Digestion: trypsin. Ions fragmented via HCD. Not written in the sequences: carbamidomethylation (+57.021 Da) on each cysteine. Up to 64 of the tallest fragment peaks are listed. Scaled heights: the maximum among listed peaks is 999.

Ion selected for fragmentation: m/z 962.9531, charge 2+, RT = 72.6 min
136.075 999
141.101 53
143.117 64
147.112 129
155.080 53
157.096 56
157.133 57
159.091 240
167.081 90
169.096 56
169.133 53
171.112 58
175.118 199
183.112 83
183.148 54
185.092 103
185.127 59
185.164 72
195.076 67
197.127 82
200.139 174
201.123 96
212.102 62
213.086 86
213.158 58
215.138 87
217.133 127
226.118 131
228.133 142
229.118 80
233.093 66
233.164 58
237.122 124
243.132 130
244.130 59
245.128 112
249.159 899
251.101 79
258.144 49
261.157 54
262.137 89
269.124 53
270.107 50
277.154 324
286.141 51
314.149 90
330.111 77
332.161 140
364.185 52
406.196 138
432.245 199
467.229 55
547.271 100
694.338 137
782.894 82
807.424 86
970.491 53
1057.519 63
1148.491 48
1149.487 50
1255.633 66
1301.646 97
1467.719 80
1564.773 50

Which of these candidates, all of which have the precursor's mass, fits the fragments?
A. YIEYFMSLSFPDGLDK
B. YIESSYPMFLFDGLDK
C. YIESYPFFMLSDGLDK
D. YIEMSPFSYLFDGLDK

It is D, YIEMSPFSYLFDGLDK. Matched b and y fragment ions: 6 for A, 8 for B, 6 for C and 11 for D.

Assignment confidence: 0.99
Annotation: 136.08 is Y immonium, 143.12 is internal GL-CO, 147.11 is y1+, 157.10 is internal SP-CO, 167.08 is internal SP-H2O, 171.11 is internal GL, 185.09 is internal SP, 201.12 is internal LD-CO, 215.14 is internal IE-CO, 217.13 is internal PF-CO, 229.12 is internal LD, 233.09 is internal SY-H2O, 233.16 is internal LF-CO, 243.13 is internal IE, 244.13 is y2-H2O+, 245.13 is internal PF, 249.16 is a2+, 251.10 is internal SY, 261.16 is internal LF, 262.14 is y2+, 277.15 is b2+, 286.14 is internal DGL, 314.15 is internal SPF-H2O, 332.16 is internal SPF, 364.19 is internal SYL, 406.20 is b3+, 432.25 is y4+, 547.27 is y5+, 694.34 is y6+, 807.42 is y7+, 970.49 is y8+, 1057.52 is y9+, 1301.65 is y11+